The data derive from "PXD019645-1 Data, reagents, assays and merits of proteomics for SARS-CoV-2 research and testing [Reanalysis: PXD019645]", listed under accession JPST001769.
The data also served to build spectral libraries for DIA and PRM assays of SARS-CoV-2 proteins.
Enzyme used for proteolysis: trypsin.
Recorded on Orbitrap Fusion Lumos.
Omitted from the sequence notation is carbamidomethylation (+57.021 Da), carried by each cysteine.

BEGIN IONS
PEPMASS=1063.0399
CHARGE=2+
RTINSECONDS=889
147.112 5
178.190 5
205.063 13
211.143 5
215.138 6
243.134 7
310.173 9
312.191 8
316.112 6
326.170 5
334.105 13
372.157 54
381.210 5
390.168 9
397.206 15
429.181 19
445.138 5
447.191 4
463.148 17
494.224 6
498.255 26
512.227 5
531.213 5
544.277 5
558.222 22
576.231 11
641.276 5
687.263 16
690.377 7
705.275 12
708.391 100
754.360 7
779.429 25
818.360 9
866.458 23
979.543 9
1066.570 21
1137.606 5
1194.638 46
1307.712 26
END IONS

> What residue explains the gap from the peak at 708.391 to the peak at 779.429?
Taking the difference yields 71.038, in agreement with alanine (A), residue mass 71.037.

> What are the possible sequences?
ELM[Oxidation]GEEILGASLSAPLTSYK (very strong)

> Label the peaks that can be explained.
147.112  y1
205.063  internal M[Oxidation]G
211.143  internal PL
215.138  a2
243.134  b2
310.173  y2
312.191  internal PLT
316.112  internal GEE
326.170  b3-CH4SO
334.105  internal M[Oxidation]GE
372.157  b3-H2O
390.168  b3
397.206  y3
429.181  b4-H2O
447.191  b4
463.148  internal M[Oxidation]GEE
498.255  y4
558.222  b5-H2O
576.231  b5
641.276  b6-CH4SO
687.263  b6-H2O
690.377  y6-H2O
705.275  b6
708.391  y6
754.360  b7-CH4SO
779.429  y7
818.360  b7
866.458  y8
979.543  y9
1066.570  y10
1137.606  y11
1194.638  y12
1307.712  y13

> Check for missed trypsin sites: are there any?
Missed sites: 0.

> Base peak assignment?
Assignment for m/z 708.391: y6, i.e. the last 6 residues (PLTSYK), charge 1+.

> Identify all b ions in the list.
b2, b3, b4, b5, b6 and b7.

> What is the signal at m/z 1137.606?
Ion y11 is the peak at m/z 1137.606: the last 11 residues (ASLSAPLTSYK), charge 1+.